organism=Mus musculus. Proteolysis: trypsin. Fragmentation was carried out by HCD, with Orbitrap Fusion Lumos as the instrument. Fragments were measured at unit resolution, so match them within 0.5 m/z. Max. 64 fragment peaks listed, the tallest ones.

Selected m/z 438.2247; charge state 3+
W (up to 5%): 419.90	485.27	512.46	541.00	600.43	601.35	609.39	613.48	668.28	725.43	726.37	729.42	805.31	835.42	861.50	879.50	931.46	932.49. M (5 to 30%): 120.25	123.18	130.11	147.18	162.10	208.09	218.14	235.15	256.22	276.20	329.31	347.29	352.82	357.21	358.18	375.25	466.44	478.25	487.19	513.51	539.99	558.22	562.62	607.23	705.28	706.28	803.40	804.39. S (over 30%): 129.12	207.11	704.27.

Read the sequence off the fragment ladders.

Precursor m/z 438.2247 at 3+ works out to 1311.652 Da neutral mass.

The y series goes from the C-terminus, and its starting value is water plus a proton (19.018):
y1 147.18: +128.16 = K/Q
y2 218.14: +70.96 = A
y3 347.29: +129.15 = E
y4 478.25: +130.96 = M
y5 607.23: +128.98 = E
y6 704.27: +97.04 = P
y7 803.40: +99.13 = V
y8 931.46: +128.06 = K/Q
Taking the last y ion from MH+ leaves 381.20 = a stretch that the mass alone does not identify

b ions in order from the N-terminus, measured from a proton (1.007):
b2 235.15: +234.14 = a gap that fits A + Y, or F + S, or H + P, or M(+15.99) + S (order open)
b? 609.39: +374.24 = a stretch that the mass alone does not identify
b? 835.42: +226.03 = a gap that fits E + P, or L/I + L/I (order open)

Across the two ladders, b 235.15 to the complement of y 931.46: 147.06 = F

Together the steps give {234.14}F(K/Q)VPEMEA(K/Q), with each open stretch written as its mass.

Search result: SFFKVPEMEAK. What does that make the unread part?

Gap 234.14 -> SF (234.100)
Total: 1311.653 Da calculated, 1311.652 Da from the precursor.

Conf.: 99%
Peaks accounted for: immonium F at 120.25, y1-H2O+ at 129.12, y1+ at 147.18, a2+ at 207.11, y2+ at 218.14, b2+ at 235.15, y3-H2O+ at 329.31, y3+ at 347.29, y6++ at 352.82, y8++ at 466.44, y4+ at 478.25, y9++ at 539.99, y5+ at 607.23, b5+ at 609.39, y10++ at 613.48, y6+ at 704.27, y6+ 13C at 705.28, y7+ at 803.40, y7+ 13C at 804.39, b7+ at 835.42, y8+ at 931.46